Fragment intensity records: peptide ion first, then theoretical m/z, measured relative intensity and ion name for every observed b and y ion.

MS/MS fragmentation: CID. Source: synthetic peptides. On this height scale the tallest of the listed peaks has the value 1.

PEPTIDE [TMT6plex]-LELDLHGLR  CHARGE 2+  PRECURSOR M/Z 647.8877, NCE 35
288.203:0.010 y2|298.187:0.010 y5++|343.254:0.070 b1|345.224:0.020 y3|472.297:0.230 b2|475.779:0.070 b6++|476.764:0.030 y8++|482.283:0.050 y4
504.290:0.150 b7++|560.832:0.060 b8++|585.381:0.050 b3|595.367:0.940 y5|700.408:1.000 b4|710.394:0.050 y6|813.492:0.130 b5|823.478:0.110 y7
950.551:0.040 b6|952.521:0.110 y8|1007.572:0.040 b7|1120.656:0.070 b8

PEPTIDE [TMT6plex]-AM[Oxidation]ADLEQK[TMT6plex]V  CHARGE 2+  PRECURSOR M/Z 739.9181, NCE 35
301.207:0.140 b1|448.243:0.070 b2|475.344:0.150 y2|516.300:0.050 y7++|519.280:0.040 b3|589.818:0.010 y8++|603.403:0.380 y3|634.307:0.550 b4
681.379:0.510 b8++|732.445:0.220 y4|747.391:0.050 b5|845.529:1.000 y5|876.433:0.290 b6|960.556:0.140 y6|1004.492:0.080 b7|1031.593:0.140 y7
1178.629:0.090 y8

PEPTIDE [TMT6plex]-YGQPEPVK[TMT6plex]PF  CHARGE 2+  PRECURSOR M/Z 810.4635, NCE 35
393.234:0.060 b1|450.255:0.060 b2|578.314:0.350 b3|620.397:0.040 y3|675.366:0.010 b4|679.398:1.000 b8++|727.924:0.020 b9++|804.409:0.090 b5
816.518:0.120 y5|945.561:0.010 y6|1000.530:0.070 b7|1042.613:0.320 y7|1227.693:0.060 y9|1357.788:0.020 b8

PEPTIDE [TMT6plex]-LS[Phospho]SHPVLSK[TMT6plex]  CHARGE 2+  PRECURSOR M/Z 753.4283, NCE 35
343.254:0.120 b1|367.675:0.010 b4++|376.276:0.240 y1|463.308:0.210 y2|465.736:0.010 b6++|498.806:0.050 y7++|510.253:0.040 b2|522.278:0.010 b7++
565.794:0.040 b8++|576.392:0.250 y3|582.305:0.020 y8++|597.285:0.080 b3|675.460:0.150 y4|734.344:0.350 b4|772.513:1.000 y5|831.396:0.010 b5
909.572:0.210 y6|930.465:0.140 b6|996.604:0.390 y7|1043.549:0.110 b7|1130.581:0.050 b8|1163.602:0.050 y8

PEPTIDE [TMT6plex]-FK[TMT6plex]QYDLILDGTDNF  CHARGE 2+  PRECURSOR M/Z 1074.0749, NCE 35
668.252:0.010 y6|683.910:0.220 b7++|734.497:0.020 b2|740.452:0.140 b8++|781.336:0.030 y7|797.966:1.000 b9++|826.477:0.050 b10++|862.555:0.030 b3
877.000:0.040 b11++|885.959:0.010 y13++|934.514:0.200 b12++|991.535:0.260 b13++|1007.504:0.030 y9|1025.618:0.060 b4|1140.645:0.150 b5|1253.729:0.060 b6
1366.813:0.160 b7|1479.898:0.070 b8|1594.925:0.050 b9

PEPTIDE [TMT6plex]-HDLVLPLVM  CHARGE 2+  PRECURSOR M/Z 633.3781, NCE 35
249.127:0.040 y2|347.708:0.010 b4++|404.250:0.060 b5++|452.776:0.190 b6++|459.264:0.360 y4|509.318:0.840 b7++|558.853:1.000 b8++|572.348:0.090 y5
595.340:0.020 b3|694.409:0.140 b4|807.493:0.790 b5|1017.629:0.070 b7

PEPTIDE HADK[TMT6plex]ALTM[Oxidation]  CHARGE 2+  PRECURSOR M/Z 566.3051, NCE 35
166.053:0.060 y1|209.103:0.150 b2|267.101:0.150 y2|324.130:0.080 b3|341.198:0.070 b4++|376.716:0.170 b5++|380.185:0.050 y3|404.744:0.020 y5++
433.258:0.890 b6++|451.222:0.080 y4|462.257:0.110 y6++|483.782:1.000 b7++|497.776:0.160 y7++|681.388:0.070 b4|752.425:0.110 b5|808.480:0.110 y5
865.509:0.230 b6|923.507:0.220 y6|966.557:0.170 b7|994.544:0.160 y7

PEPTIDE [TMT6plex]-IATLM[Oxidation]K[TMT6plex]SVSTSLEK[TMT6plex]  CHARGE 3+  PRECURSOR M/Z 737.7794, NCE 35
376.276:0.667 y1|628.423:0.333 b4|659.912:0.333 b8++|703.428:0.333 b9++|705.434:1.000 y4|893.514:0.667 y6|918.531:0.333 b13++|935.042:0.667 y13++

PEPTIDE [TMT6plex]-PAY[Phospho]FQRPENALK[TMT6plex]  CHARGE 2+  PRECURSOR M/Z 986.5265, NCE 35
327.223:0.010 b1|376.276:0.760 y1|398.260:0.090 b2|489.360:0.200 y2|528.822:0.030 y7++|536.763:0.030 b6++|560.397:0.130 y3|592.851:0.020 y8++
641.290:0.110 b3|649.810:0.020 b8++|666.385:0.030 y9++|674.440:0.470 y4|706.832:0.010 b9++|742.350:0.110 b10++|787.900:0.050 y10++|788.358:0.110 b4
798.892:0.210 b11++|803.482:0.050 y5|823.419:0.110 y11++|900.535:1.000 y6|916.417:0.510 b5|1056.636:0.270 y7|1072.518:0.550 b6|1169.571:0.020 b7
1184.695:0.080 y8|1298.613:0.440 b8|1331.763:0.110 y9|1412.656:0.130 b9|1483.693:0.120 b10|1574.793:0.040 y10|1596.777:0.440 b11|1645.830:0.150 y11

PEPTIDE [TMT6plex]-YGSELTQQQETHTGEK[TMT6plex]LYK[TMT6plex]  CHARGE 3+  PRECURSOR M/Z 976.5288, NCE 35
376.276:0.533 y1|393.234:0.133 b1|505.344:0.267 y4++|537.287:0.133 b3|539.339:0.333 y2|598.376:0.200 y6++|648.900:0.400 y7++|652.423:0.333 y3
666.330:0.467 b4|717.429:0.467 y8++|767.953:0.867 y9++|779.414:0.467 b5|816.397:0.200 b12++|832.475:0.267 y10++|866.921:0.267 b13++|880.461:0.600 b6
895.431:0.200 b14++|896.504:0.400 y11++|959.953:0.733 b15++|960.533:0.933 y12++|1008.520:0.333 b7|1009.681:0.533 y4|1024.562:0.200 y13++|1075.086:0.400 y14++
1131.628:0.333 y15++|1136.578:0.267 b8|1138.724:0.733 y5|1195.124:0.333 b17++|1195.745:1.000 y6|1239.666:0.133 y17++|1264.637:0.200 b9|1268.176:0.267 y18++
1276.655:0.667 b18++|1296.793:0.600 y7|1393.680:0.600 b10|1433.852:0.200 y8|1494.727:0.267 b11|1534.899:0.200 y9|1631.786:0.133 b12|1918.898:0.133 b15

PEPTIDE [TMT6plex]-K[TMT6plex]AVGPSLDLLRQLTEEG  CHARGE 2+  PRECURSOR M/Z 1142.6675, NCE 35
473.254:0.020 y8++|529.796:0.040 y9++|548.256:0.020 y5|587.428:0.330 b1|613.879:0.140 b8++|643.851:0.020 y11++|658.465:0.240 b2|670.421:0.060 b9++
676.315:0.020 y6|726.963:0.050 b10++|735.894:0.030 y13++|757.534:0.200 b3|805.014:0.250 b11++|813.938:0.060 y15++|814.555:0.100 b4|832.416:0.080 y7
849.457:0.030 y16++|869.043:0.170 b12++|911.608:0.080 b5|925.585:0.240 b13++|945.500:0.070 y8|976.109:0.090 b14++|998.640:0.140 b6|1040.630:0.530 b15++
1058.584:0.760 y9|1105.151:1.000 b16++|1111.724:0.220 b7|1173.611:0.080 y10|1226.751:0.570 b8|1286.695:0.040 y11|1339.835:0.090 b9|1452.919:0.060 b10
1470.780:0.140 y13|1527.801:0.230 y14|1609.020:0.020 b11|1626.870:0.070 y15|1697.907:0.140 y16

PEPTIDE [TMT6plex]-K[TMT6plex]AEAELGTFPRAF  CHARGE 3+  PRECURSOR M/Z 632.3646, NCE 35
237.123:0.050 y2|294.218:0.040 b1++|329.736:0.040 b2++|393.224:0.040 y3|394.258:0.500 b3++|429.776:0.200 b4++|490.277:0.160 y4|494.297:1.000 b5++
550.839:0.310 b6++|579.350:0.430 b7++|587.428:0.030 b1|637.346:0.040 y5|658.465:0.010 b2|703.408:0.210 b9++|738.393:0.100 y6|751.935:0.040 b10++
787.508:0.030 b3|795.415:0.430 y7|829.985:0.020 b11++|858.545:0.030 b4|908.499:0.230 y8|987.588:0.050 b5|1037.542:0.070 y9|1100.672:0.010 b6
1108.579:0.130 y10|1237.621:0.020 y11|1308.658:0.040 y12

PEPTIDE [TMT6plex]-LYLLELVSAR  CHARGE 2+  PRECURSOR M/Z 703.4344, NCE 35
333.188:0.073 y3|343.254:0.439 b1|394.237:0.049 y7++|432.257:0.098 y4|506.318:0.659 b2|532.311:0.024 y9++|545.341:0.805 y5|619.402:0.512 b3
674.383:0.415 y6|732.486:0.439 b4|787.467:0.488 y7|861.528:1.000 b5|900.551:0.756 y8|974.612:0.463 b6|1063.615:0.756 y9|1073.681:0.317 b7
1160.713:0.098 b8|1231.750:0.073 b9